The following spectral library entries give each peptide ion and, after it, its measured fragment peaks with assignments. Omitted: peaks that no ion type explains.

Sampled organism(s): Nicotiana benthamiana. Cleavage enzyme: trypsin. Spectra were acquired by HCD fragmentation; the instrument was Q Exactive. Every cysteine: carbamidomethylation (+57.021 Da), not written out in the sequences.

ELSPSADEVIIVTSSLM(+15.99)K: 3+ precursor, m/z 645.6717
682.34 -- 100 [y6+]
781.41 -- 80 [y7+]
894.49 -- 61 [y8+]
215.14 -- 53 [a2+]
928.42 -- 45 [b9+]
599.27 -- 36 [PSADEV internal]
581.30 -- 33 [y5+]
717.42 -- 33 [y7-CH4SO+]
830.50 -- 30 [y8-CH4SO+]
618.35 -- 30 [y11++]
294.15 -- 30 [y2+]
243.13 -- 29 [b2+]
371.15 -- 28 [PSAD internal]
910.41 -- 26 [b9-H2O+]
500.20 -- 24 [PSADE internal]
494.27 -- 21 [y4+]
829.36 -- 21 [b8+]
1007.57 -- 19 [y9+]
1041.51 -- 17 [b10+]
517.30 -- 17 [y5-CH4SO+]
312.15 -- 16 [b3-H2O+]
811.35 -- 14 [b8-H2O+]
225.12 -- 12 [b2-H2O+]
943.58 -- 12 [y9-CH4SO+]
Confidence: 99%

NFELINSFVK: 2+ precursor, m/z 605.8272
234.12 -- 100 [a2+]
949.53 -- 78 [y8+]
820.49 -- 53 [y7+]
262.12 -- 46 [b2+]
707.41 -- 44 [y6+]
217.10 -- 41 [SF-H2O internal]
235.11 -- 39 [SF internal]
594.32 -- 38 [y5+]
391.16 -- 35 [b3+]
931.51 -- 17 [y8-H2O+]
245.09 -- 16 [b2-NH3+]
480.28 -- 13 [y4+]
243.13 -- 13 [EL internal]
390.20 -- 11 [FEL internal]
277.12 -- 10 [FE internal]
1064.53 -- 9 [b9+]
374.13 -- 9 [b3-NH3+]
246.18 -- 8 [y2+]
215.14 -- 8 [EL-CO internal]
199.18 -- 8 [LI-CO internal]
393.25 -- 7 [y3+]
349.15 -- 6 [NSF internal]
249.12 -- 6 [FE-CO internal]
207.11 -- 6 [SF-CO internal]
228.13 -- 6 [IN internal]
227.17 -- 5 [LI internal]
Confidence: 99%

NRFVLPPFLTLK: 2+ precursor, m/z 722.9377
630.37 -- 100 [b5+]
971.54 -- 59 [b8+]
815.50 -- 41 [y7+]
364.21 -- 35 [b6++]
1084.63 -- 32 [b9+]
260.20 -- 30 [y2+]
361.24 -- 28 [y3+]
1185.68 -- 27 [b10+]
412.74 -- 22 [b7++]
1056.64 -- 20 [a9+]
486.28 -- 20 [b8++]
1167.67 -- 20 [b10-H2O+]
714.43 -- 18 [prec-NH3++]
1298.76 -- 17 [b11+]
713.93 -- 16 [prec-H2O++]
1270.76 -- 13 [a11+]
1157.68 -- 12 [a10+]
197.13 -- 12 [LT-H2O internal]
593.34 -- 12 [b10++]
542.82 -- 12 [b9++]
517.29 -- 11 [b4+]
474.33 -- 10 [y4+]
727.43 -- 9 [b6+]
271.15 -- 9 [b2+]
254.12 -- 9 [b2-NH3+]
602.38 -- 8 [a5+]
556.31 -- 8 [PPFLT internal]
187.14 -- 8 [LT-CO internal]
584.34 -- 8 [b10-H2O++]
455.27 -- 8 [LPPF internal]
1174.71 -- 7 [y10+]
242.18 -- 7 [y2-H2O+]
215.14 -- 7 [LT internal]
Confidence: 99%

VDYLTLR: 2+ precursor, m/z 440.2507
665.40 -- 100 [y5+]
780.42 -- 94 [y6+]
175.12 -- 46 [y1+]
389.25 -- 46 [y3+]
502.33 -- 35 [y4+]
187.11 -- 29 [a2+]
288.20 -- 29 [y2+]
215.10 -- 21 [b2+]
431.74 -- 12 [prec-NH3++]
249.16 -- 12 [YL-CO internal]
215.14 -- 10 [LT internal]
271.18 -- 10 [y2-NH3+]
197.13 -- 10 [LT-H2O internal]
187.14 -- 9 [LT-CO internal]
277.15 -- 8 [YL internal]
Confidence: 99%

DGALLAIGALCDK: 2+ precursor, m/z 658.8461
244.09 -- 100 [b3+]
847.44 -- 85 [y8+]
960.52 -- 55 [y9+]
776.40 -- 45 [y7+]
357.18 -- 39 [b4+]
649.85 -- 37 [prec-H2O++]
173.06 -- 28 [b2+]
422.17 -- 27 [y3+]
535.26 -- 20 [y4+]
216.10 -- 18 [a3+]
242.15 -- 14 [GAL internal]
606.30 -- 14 [y5+]
Confidence: 99%